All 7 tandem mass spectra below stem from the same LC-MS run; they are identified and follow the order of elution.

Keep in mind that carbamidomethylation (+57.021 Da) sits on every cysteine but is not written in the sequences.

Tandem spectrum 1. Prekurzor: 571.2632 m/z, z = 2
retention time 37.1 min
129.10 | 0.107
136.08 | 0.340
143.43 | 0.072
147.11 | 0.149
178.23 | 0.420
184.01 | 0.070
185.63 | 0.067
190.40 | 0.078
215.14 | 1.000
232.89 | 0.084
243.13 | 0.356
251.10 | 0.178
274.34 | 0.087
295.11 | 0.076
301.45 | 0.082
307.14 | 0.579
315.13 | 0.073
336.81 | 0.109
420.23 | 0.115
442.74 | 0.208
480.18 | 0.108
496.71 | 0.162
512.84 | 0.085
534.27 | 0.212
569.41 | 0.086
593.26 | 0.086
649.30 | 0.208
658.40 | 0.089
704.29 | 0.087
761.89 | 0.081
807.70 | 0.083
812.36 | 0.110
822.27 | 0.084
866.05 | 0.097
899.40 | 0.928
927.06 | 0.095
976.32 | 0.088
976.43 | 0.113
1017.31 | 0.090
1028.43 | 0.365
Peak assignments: y1 +K = 147.11 | y2 +C = 307.14 | y3 +I = 420.23 | y4 +N = 534.27 | y5 +D = 649.30 | y6 +Y = 812.36 | y7 +S = 899.40 | y8 +E = 1028.43 | b2 +IE = 243.13 | y1-H2O = 129.10 | b6-H2O = 704.29 | a2 = 215.14 | internal-SY = 251.10 | internal-SYDN = 480.18 | Imm-Y = 136.08
Peptide matches:
  IESYDNICK, probability 99%
Theoretical neutral mass: 1140.5121 Da | Explained intensity: 64% | Species: Plasmodium berghei

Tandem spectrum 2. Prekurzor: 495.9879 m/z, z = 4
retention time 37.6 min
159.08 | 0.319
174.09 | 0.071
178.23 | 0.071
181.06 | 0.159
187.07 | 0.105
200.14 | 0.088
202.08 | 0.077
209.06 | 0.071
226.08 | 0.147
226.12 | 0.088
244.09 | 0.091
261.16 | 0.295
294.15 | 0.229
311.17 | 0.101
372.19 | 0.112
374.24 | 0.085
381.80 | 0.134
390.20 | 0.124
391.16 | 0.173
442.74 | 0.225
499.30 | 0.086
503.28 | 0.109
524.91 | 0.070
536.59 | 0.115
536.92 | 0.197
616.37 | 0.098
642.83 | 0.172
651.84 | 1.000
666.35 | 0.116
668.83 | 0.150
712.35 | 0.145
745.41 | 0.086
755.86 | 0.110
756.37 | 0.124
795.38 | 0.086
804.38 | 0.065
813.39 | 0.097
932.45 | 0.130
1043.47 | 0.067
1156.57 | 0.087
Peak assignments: y2 +NK = 261.16 | y3 +E = 390.20 | y4 +I = 503.28 | y5 +Y = 666.35 | y6 +E = 795.38 | y7 +H = 932.45 | y10 2+ +FEK = 668.83 | y11 2+ +S = 712.35 | y12 2+ +S = 755.86 | b2 +EN = 244.09 | y3-H2O = 372.19 | y13-NH3 2+ = 804.38 | b2-H2O = 226.08 | y12 2+ isotope = 756.37
Peptide matches:
  ENINSSFEKHEYIENK, probability 99%
Theoretical neutral mass: 1979.9225 Da | Explained intensity: 31% | Species: Plasmodium berghei

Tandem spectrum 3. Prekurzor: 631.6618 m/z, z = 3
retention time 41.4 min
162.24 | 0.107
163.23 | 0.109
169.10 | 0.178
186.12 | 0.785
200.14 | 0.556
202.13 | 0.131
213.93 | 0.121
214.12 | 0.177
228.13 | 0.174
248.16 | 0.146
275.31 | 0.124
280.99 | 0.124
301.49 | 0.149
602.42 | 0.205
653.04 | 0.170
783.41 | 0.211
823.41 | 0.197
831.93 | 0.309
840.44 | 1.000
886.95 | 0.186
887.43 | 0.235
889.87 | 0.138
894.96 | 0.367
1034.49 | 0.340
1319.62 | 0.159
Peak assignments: y2 +TK = 248.16 | y5 +KLL = 602.42 | y13 2+ = 783.41 | y14 2+ +N = 840.44 | b2 +NV = 214.12 | b14 2+ = 823.41 | y14-NH3 2+ = 831.93 | a2 = 186.12
Peptide matches:
  NVNNNAEKEYDKLLTK, probability 90%
Theoretical neutral mass: 1891.9640 Da | Explained intensity: 47% | Species: Plasmodium berghei

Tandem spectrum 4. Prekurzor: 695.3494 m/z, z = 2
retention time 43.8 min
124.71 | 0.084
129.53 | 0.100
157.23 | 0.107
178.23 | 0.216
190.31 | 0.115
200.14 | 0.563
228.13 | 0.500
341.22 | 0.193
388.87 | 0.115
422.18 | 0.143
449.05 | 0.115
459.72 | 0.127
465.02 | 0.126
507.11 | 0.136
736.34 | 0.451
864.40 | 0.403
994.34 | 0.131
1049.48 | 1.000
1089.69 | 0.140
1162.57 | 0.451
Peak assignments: y3 +CSR = 422.18 | y6 +SNL = 736.34 | y7 +Q = 864.40 | y9 +GQ = 1049.48 | y10 +L = 1162.57 | b2 +NL = 228.13 | b3 +L = 341.22 | a2 = 200.14
Peptide matches:
  NLLGQQSNLCSR, probability 90%
Theoretical neutral mass: 1388.6830 Da | Explained intensity: 71% | Species: Plasmodium berghei

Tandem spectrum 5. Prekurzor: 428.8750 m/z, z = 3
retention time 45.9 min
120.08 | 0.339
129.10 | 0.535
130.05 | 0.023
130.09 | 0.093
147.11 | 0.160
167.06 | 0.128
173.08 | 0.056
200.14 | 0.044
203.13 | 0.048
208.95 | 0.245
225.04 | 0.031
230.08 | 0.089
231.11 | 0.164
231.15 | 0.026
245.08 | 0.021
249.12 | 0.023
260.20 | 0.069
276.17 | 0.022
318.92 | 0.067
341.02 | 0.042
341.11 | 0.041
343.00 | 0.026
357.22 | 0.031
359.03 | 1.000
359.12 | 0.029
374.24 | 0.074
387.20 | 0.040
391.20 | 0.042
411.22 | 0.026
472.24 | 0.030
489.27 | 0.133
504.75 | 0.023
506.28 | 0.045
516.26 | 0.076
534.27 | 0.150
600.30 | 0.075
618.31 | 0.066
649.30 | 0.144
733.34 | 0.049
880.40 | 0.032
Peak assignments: y1 +K = 147.11 | y2 +I = 260.20 | y3 +N = 374.24 | y4 +D = 489.27 | y5 +E = 618.31 | y6 +D = 733.34 | y7 +F = 880.40 | y8 2+ +K = 504.75 | y1-H2O = 129.10 | y1-NH3 = 130.09 | y3-NH3 = 357.22 | y4-NH3 = 472.24 | y5-H2O = 600.30 | b3-H2O = 387.20 | b4-H2O = 534.27 | b5-H2O = 649.30 | a2 = 249.12 | internal-EDN-H2O = 341.11 | internal-EDN = 359.12 | internal-KFD = 391.20 | Imm-F = 120.08
Peptide matches:
  EFKFDEDNIK, probability 99%
Theoretical neutral mass: 1283.6034 Da | Explained intensity: 50% | Species: Plasmodium berghei

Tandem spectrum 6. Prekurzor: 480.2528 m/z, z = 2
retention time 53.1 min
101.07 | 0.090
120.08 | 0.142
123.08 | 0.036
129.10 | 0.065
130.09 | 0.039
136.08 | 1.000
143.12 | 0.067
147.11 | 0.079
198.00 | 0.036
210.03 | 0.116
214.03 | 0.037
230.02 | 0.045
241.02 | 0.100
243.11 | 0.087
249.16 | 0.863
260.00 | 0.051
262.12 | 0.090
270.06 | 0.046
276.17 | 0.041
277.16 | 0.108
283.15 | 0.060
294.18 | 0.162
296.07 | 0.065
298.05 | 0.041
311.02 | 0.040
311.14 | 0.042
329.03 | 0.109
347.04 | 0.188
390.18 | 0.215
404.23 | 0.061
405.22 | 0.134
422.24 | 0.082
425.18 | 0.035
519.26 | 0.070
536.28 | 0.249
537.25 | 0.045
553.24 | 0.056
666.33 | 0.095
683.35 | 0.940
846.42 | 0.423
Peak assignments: y1 +K = 147.11 | y2 +F = 294.18 | y3 +Q = 422.24 | y4 +N = 536.28 | y5 +F = 683.35 | y6 +Y = 846.42 | b2 +LY = 277.16 | b5 +FNQ = 666.33 | y1-H2O = 129.10 | y1-NH3 = 130.09 | y2-H2O = 276.17 | y3-H2O = 404.23 | y3-NH3 = 405.22 | y4-NH3 = 519.26 | a2 = 249.16 | internal-NQ = 243.11 | internal-FN = 262.12 | internal-YF-CO = 283.15 | internal-YF = 311.14 | internal-FNQ = 390.18 | internal-YFN = 425.18 | internal-FNQF = 537.25 | internal-YFNQ = 553.24 | Imm-Q = 101.07 | Imm-F = 120.08 | Imm-Y = 136.08
Peptide matches:
  LYFNQFK, probability 99%
Theoretical neutral mass: 958.4913 Da | Explained intensity: 84% | Species: Plasmodium berghei

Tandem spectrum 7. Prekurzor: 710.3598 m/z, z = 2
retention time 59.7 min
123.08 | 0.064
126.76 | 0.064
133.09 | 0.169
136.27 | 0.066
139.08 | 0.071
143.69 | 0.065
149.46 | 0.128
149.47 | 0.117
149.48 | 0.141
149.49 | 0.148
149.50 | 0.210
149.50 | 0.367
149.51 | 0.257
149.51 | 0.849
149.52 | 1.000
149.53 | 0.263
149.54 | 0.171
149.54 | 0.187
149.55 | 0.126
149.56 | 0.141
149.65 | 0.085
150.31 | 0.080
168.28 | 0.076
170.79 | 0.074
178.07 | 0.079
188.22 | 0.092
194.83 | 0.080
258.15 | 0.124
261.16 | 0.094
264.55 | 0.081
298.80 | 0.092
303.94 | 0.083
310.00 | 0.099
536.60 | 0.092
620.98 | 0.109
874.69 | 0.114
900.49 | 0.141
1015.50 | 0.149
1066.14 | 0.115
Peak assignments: y2 +NK = 261.16 | y8 = 900.49 | y9 +D = 1015.50 | b3 +SGL = 258.15
Peptide matches:
  SGLFDSPINVENK, probability 90%
Theoretical neutral mass: 1418.7042 Da | Explained intensity: 8% | Species: Plasmodium berghei

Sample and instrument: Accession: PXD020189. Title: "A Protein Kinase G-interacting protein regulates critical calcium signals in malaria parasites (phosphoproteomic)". This sample is of Plasmodium berghei ANKA origin. Experimental condition: strain: ANKA. Digestion protease: trypsin. Run on Orbitrap Fusion Lumos.